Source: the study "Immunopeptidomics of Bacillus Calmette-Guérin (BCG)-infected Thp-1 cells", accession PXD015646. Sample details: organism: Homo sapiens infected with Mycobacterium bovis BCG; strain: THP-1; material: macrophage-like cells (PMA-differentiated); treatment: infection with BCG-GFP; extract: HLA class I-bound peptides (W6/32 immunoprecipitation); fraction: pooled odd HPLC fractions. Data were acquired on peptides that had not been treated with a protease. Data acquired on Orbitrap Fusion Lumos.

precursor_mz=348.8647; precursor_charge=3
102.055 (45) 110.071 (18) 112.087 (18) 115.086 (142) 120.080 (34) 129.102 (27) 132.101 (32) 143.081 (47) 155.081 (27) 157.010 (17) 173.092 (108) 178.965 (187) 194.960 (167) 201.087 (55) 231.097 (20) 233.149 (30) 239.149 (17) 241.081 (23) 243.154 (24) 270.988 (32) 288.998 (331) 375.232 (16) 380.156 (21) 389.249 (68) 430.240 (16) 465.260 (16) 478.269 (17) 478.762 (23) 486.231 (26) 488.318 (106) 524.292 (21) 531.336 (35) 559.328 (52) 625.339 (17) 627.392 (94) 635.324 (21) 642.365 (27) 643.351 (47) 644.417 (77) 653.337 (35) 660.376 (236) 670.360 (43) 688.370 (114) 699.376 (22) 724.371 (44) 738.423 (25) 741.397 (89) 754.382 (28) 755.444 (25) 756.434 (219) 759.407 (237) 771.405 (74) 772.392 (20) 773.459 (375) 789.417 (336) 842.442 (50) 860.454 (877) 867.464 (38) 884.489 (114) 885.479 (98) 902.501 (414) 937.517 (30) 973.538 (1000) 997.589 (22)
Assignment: AAEERVRTL, probability 0.99
Mods: none
Molecular formula: C43H77N15O15
Calculated mass: 1043.5724 Da
Precursor error: -0.1 ppm
Explained intensity: 47%
Bond coverage: 8 of 8
Source protein: Centriolin (CNTRL, Q7Z7A1)
Location: 1998-2006
Measured neutral mass: 1043.572 Da
Order not fixed by the main ion series: none
Peak identities:
- E immonium, 102.06
- R-NH3 immonium, 112.09
- a(2), 115.09
- y(1), 132.10
- b(2), 143.08
- internal AE-CO, 173.09
- internal AE, 201.09
- y(2), 233.15
- y(3), 389.25
- y(8)-H2O²⁺, 478.27
- y(8)-NH3²⁺, 478.76
- internal AEER, 486.23
- y(4), 488.32
- y(5)-NH3, 627.39
- y(5), 644.42
- y(6)-H2O, 755.44
- y(6)-NH3, 756.43
- y(6), 773.46
- y(7)-H2O, 884.49
- y(7)-NH3, 885.48
- y(7), 902.50
- y(8), 973.54